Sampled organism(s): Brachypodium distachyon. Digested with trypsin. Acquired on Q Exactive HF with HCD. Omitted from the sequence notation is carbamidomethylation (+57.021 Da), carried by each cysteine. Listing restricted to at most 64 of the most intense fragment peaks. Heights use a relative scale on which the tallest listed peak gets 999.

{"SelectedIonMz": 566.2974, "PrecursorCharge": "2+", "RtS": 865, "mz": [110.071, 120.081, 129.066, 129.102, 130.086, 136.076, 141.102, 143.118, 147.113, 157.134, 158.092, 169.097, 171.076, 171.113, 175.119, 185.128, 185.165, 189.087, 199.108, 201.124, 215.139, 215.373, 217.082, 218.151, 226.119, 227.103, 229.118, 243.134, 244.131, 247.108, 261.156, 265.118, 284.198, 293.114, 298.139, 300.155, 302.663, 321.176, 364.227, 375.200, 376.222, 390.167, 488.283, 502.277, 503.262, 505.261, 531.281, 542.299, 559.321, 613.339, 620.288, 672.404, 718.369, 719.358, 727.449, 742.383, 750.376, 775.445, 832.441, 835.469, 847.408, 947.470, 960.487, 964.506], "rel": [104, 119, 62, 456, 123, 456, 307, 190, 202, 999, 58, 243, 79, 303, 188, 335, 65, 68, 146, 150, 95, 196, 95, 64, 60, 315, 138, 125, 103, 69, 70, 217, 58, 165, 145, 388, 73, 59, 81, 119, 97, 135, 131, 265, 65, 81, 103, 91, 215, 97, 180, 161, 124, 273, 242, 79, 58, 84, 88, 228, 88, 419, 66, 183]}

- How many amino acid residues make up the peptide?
  11 residues long.

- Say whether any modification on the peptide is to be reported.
  None.

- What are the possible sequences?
  AIDLVDESAAK [99%]

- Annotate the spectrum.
  147.11 = y1 | 218.15 = y2 | 376.22 = y4 | 505.26 = y5 | 620.29 = y6 | 719.36 = y7 | 832.44 = y8 | 947.47 = y9 | 185.13 = b2 | 300.16 = b3 | 129.10 = y1-H2O | 130.09 = y1-NH3 | 201.12 = y2-NH3 | 244.13 = y5-H2O^2+ | 157.13 = a2

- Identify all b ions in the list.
  b2 and b3.

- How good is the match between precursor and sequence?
  From the calculated m/z, 566.2982, an error of -1.5 ppm follows.

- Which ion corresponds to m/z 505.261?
  Peak m/z 505.261 -> y5: the last 5 residues (ESAAK), charge 1+.